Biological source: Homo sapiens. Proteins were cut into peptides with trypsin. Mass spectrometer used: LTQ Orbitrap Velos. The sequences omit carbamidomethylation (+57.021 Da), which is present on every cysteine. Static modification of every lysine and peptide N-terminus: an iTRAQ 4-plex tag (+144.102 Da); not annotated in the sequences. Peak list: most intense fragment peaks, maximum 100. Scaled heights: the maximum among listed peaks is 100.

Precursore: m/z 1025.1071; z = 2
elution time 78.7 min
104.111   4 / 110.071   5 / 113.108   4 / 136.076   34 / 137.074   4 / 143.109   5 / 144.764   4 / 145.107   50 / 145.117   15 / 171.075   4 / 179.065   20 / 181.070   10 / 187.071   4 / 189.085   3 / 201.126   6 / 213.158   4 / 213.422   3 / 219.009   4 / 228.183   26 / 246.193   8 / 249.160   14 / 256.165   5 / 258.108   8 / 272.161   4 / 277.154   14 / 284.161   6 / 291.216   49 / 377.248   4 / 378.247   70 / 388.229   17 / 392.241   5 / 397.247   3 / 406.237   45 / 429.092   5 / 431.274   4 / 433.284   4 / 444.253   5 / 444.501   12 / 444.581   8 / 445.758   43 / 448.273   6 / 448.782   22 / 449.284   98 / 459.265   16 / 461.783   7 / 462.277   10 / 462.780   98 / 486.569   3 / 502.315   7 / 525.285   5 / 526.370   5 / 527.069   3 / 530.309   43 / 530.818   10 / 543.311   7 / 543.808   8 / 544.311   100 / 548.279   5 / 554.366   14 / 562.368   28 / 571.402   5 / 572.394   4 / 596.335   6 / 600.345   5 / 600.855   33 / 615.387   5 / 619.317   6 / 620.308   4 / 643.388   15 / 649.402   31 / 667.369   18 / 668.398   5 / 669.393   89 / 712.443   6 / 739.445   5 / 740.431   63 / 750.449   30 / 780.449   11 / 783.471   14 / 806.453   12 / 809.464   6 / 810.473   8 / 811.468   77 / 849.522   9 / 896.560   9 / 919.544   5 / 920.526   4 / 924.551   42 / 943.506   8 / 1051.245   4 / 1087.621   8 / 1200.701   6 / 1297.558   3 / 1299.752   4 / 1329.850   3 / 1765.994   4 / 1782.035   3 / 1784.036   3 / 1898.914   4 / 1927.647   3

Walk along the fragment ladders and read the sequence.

For the precursor at m/z 1025.1071 in charge state 2+, the neutral mass is 2048.200 Da.

Take water plus a proton (19.018) as the start and read the y series from the C-terminus:
y1 291.216: +272.198 = K(+144.10)
y2 378.247: +87.031 = S
y3 449.284: +71.037 = A
y4 562.368: +113.084 = L/I
y5 649.402: +87.034 = S
y6 750.449: +101.047 = T
y7 849.522: +99.073 = V
How far from the last y ion to MH+? 1199.68 = residues not identified by this step

Reading from the N-terminal end, the b series starts at a proton (1.007):
b2 554.366: +553.359 = a gap that fits H + K(+144.10), after taking off the terminal +144.10 (order open)
b3 669.393: +115.027 = D
b4 740.431: +71.038 = A
b5 811.468: +71.037 = A
b6 924.551: +113.083 = L/I
b7 1087.621: +163.070 = Y
b8 1200.701: +113.080 = L/I

Partial sequence: [553.359 Da]DAALYLVTSLASK. L stands for leucine or isoleucine, which have the same mass.

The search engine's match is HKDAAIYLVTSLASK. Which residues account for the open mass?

(itraq4)-HK(itraq4) accounts for the 553.359 gap (calc. 553.358).
Calculated mass 2048.200 Da; observed 2048.200 Da.

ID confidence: 99%
Identified fragments: 110.071 is immonium H, 136.076 is immonium Y, 145.107 is cleaved tag, 171.075 is internal TS-H2O, 187.071 is internal DA, 189.085 is internal TS, 201.126 is internal VT, 213.158 is internal LV, 249.160 is internal IY-CO, 256.165 is internal AAI, 258.108 is internal DAA, 272.161 is internal SLA, 277.154 is internal IY, 291.216 is y1+, 378.247 is y2+, 388.229 is internal KD, 431.274 is y3-H2O+, 449.284 is y3+, 459.265 is internal KDA, 526.370 is a2+, 530.309 is internal KDAA, 544.311 is b7++, 554.366 is b2+, 562.368 is y4+, 600.855 is b8++, 649.402 is y5+, 669.393 is b3+, 712.443 is a4+, 740.431 is b4+, 750.449 is y6+, 783.471 is a5+, 811.468 is b5+, 849.522 is y7+, 896.560 is a6+, 924.551 is b6+, 1087.621 is b7+, 1200.701 is b8+